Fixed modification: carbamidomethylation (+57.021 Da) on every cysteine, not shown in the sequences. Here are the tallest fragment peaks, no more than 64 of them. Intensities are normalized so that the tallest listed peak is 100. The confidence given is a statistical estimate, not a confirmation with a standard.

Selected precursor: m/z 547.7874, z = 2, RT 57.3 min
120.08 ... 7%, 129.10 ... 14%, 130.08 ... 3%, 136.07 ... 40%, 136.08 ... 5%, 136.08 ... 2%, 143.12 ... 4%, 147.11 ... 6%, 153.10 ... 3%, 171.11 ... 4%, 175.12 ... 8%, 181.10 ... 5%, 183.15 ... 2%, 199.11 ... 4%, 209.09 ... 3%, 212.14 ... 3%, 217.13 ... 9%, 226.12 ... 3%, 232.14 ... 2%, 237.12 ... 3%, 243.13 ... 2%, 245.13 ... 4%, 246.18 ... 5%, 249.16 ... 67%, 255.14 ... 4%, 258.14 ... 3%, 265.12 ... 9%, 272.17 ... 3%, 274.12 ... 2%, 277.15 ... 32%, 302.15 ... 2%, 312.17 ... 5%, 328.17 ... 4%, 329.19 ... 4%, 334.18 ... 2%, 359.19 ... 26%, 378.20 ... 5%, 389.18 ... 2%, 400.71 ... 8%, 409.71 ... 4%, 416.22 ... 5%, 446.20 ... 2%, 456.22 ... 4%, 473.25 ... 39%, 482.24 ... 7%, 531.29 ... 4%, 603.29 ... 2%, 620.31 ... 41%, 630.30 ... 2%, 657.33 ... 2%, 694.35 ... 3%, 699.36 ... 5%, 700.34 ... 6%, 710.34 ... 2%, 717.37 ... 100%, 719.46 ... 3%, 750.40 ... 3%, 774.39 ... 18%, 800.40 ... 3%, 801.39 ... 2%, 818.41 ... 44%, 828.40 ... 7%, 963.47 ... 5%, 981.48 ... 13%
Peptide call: IYTPFGSGPR, probability 99%
Chemical formula: C51H75N13O14; Calculated monoisotopic mass: 1093.5556 Da; Precursor error: +4.2 ppm; Cleavages seen: 9 of 9; Observed mass: 1093.560 Da
Annotation:
120.08 ... 7% (F immonium), 129.10 ... 14% (?), 130.08 ... 3% (?), 136.07 ... 40% (Y immonium), 136.08 ... 5% (?), 136.08 ... 2% (?), 143.12 ... 4% (?), 147.11 ... 6% (?), 153.10 ... 3% (?), 171.11 ... 4% (internal TP-CO), 175.12 ... 8% (y1), 181.10 ... 5% (internal TP-H2O), 183.15 ... 2% (?), 199.11 ... 4% (internal TP), 209.09 ... 3% (?), 212.14 ... 3% (?), 217.13 ... 9% (internal PF-CO), 226.12 ... 3% (?), 232.14 ... 2% (?), 237.12 ... 3% (internal YT-CO), 243.13 ... 2% (?), 245.13 ... 4% (internal PF), 246.18 ... 5% (?), 249.16 ... 67% (a2), 255.14 ... 4% (y2-NH3), 258.14 ... 3% (?), 265.12 ... 9% (internal YT), 272.17 ... 3% (y2), 274.12 ... 2% (?), 277.15 ... 32% (b2), 302.15 ... 2% (y6-NH3 2+), 312.17 ... 5% (y3-NH3), 328.17 ... 4% (?), 329.19 ... 4% (y3), 334.18 ... 2% (?), 359.19 ... 26% (y7 2+), 378.20 ... 5% (b3), 389.18 ... 2% (internal PFGS), 400.71 ... 8% (y8-H2O 2+), 409.71 ... 4% (y8 2+), 416.22 ... 5% (y4), 446.20 ... 2% (internal PFGSG), 456.22 ... 4% (y5-NH3), 473.25 ... 39% (y5), 482.24 ... 7% (y9-H2O 2+), 531.29 ... 4% (?), 603.29 ... 2% (y6-NH3), 620.31 ... 41% (y6), 630.30 ... 2% (?), 657.33 ... 2% (?), 694.35 ... 3% (?), 699.36 ... 5% (y7-H2O), 700.34 ... 6% (y7-NH3), 710.34 ... 2% (?), 717.37 ... 100% (y7), 719.46 ... 3% (?), 750.40 ... 3% (?), 774.39 ... 18% (?), 800.40 ... 3% (y8-H2O), 801.39 ... 2% (y8-NH3), 818.41 ... 44% (y8), 828.40 ... 7% (?), 963.47 ... 5% (y9-H2O), 981.48 ... 13% (y9)

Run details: The analysed material came from Homo sapiens. Sample conditions: clinical group: histologically normal; time: fetal; material: liver; extract: basic reversed-phase peptide fractionation; method: basic reversed-phase fractionation, LTQ Orbitrap Elite; fraction: 23. Fragmentation was carried out by HCD.